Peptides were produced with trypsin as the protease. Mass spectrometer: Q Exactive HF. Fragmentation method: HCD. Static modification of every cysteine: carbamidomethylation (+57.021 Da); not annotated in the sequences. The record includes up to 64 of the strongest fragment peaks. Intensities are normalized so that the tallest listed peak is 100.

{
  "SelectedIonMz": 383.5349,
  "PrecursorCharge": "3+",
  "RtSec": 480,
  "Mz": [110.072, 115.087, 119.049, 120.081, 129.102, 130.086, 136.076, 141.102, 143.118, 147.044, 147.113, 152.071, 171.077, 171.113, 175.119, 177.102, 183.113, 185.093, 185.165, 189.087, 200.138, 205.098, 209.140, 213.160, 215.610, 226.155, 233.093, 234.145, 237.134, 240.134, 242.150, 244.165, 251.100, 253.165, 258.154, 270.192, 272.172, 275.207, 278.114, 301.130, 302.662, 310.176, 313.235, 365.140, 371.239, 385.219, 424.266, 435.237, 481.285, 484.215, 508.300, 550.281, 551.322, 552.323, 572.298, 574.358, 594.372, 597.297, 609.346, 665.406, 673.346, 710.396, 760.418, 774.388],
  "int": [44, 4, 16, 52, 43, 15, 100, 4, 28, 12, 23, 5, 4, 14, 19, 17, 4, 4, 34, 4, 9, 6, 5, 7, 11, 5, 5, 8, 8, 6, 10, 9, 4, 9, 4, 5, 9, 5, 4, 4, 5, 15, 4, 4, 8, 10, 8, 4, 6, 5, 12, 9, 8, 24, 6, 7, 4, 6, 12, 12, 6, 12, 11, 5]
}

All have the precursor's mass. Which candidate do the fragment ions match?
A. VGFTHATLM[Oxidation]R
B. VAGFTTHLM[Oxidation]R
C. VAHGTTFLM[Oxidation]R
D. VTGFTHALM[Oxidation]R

B fits best.

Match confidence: high, 99%
Fragment assignments: 110.072 -> Imm-H, 120.081 -> Imm-F, 143.118 -> a2, 171.113 -> b2, 175.119 -> y1, 200.138 -> a3, 258.154 -> y2-CH4SO, 371.239 -> y3-CH4SO, 435.237 -> y3, 508.300 -> y4-CH4SO, 572.298 -> y4, 609.346 -> y5-CH4SO, 673.346 -> y5, 710.396 -> y6-CH4SO, 774.388 -> y6